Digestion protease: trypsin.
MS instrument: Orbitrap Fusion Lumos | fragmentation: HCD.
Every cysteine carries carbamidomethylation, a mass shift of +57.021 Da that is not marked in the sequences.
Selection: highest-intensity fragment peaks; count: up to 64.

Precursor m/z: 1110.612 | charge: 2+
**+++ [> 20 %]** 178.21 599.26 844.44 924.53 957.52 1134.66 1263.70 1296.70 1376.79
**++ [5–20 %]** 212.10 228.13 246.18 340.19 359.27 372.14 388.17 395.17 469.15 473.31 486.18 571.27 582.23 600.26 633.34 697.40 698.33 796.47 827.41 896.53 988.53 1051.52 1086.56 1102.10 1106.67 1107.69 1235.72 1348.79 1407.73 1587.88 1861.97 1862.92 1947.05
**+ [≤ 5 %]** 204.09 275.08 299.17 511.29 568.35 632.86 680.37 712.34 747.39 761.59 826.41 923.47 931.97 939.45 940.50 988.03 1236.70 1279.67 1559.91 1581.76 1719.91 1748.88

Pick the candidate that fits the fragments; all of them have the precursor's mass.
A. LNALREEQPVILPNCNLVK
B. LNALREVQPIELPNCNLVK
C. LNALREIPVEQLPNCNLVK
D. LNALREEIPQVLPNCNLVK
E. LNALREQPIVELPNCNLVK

Answer: B

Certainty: firm, 99%
Ions assigned:
- 212.10: PN internal
- 228.13: b2
- 246.18: y2
- 275.08: NC internal
- 299.17: b3
- 340.19: PIE internal
- 359.27: y3
- 372.14: PNC internal
- 388.17: CNL internal
- 473.31: y4
- 486.18: PNCN internal
- 511.29: b9^2+
- 568.35: b5
- 599.26: PNCNL internal
- 633.34: y5
- 680.37: b6-17
- 697.40: b6
- 698.33: PNCNLV internal
- 747.39: y6
- 796.47: b7
- 827.41: y7-17
- 844.44: y7
- 896.53: a8
- 924.53: b8
- 940.50: y8-17
- 957.52: y8
- 988.03: b17^2+
- 988.53: y17-17^2+
- 1086.56: y9
- 1102.10: precursor-17^2+
- 1106.67: a10
- 1134.66: b10
- 1235.72: a11
- 1263.70: b11
- 1279.67: y11-17
- 1296.70: y11
- 1348.79: a12
- 1376.79: b12
- 1407.73: y12-17
- 1587.88: b14
- 1861.97: b16